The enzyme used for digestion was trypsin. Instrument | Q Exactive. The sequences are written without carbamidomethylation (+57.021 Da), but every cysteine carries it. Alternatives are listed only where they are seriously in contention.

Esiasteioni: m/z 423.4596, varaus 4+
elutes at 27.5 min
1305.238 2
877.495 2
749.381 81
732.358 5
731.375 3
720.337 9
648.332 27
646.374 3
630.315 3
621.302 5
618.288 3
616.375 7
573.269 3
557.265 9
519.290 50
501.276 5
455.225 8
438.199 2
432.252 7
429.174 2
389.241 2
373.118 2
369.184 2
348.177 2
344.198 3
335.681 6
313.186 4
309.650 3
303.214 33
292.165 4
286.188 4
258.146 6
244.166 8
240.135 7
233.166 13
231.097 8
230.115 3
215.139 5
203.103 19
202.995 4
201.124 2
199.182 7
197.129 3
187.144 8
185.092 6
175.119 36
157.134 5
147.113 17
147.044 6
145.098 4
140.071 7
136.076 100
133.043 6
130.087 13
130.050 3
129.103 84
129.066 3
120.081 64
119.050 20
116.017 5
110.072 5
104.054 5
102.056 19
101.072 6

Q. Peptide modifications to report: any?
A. Yes (oxidation on M5).

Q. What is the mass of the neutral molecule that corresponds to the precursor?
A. 1689.809 Da, found by subtracting 1.00728 from the m/z and multiplying the difference by 4.

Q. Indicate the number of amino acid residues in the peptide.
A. 13 residues in total.

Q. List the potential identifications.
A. YKENM[+15.9949]FITESEKR
Chance of being right: 0.99

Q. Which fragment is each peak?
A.
m/z 102.056: imm(E)
m/z 104.054: imm(M)
m/z 120.081: imm(F)
m/z 136.076: imm(Y)
m/z 175.119: y1+
m/z 187.144: IT-CO internal
m/z 197.129: IT-H2O internal
m/z 203.103: TE-CO internal
m/z 215.139: IT internal
m/z 231.097: TE internal
m/z 240.135: KE-H2O internal
m/z 258.146: KE internal
m/z 286.188: y2-NH3+
m/z 292.165: b2+
m/z 303.214: y2+
m/z 501.276: y4-H2O+
m/z 519.290: y4+
m/z 618.288: b5-CH4SO+
m/z 648.332: y5+
m/z 731.375: y6-H2O+
m/z 732.358: y6-NH3+
m/z 749.381: y6+

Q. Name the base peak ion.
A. The signal at m/z 136.076 corresponds to imm(Y), namely the immonium ion of tyrosine.

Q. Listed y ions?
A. y1, y2, y4, y5 and y6.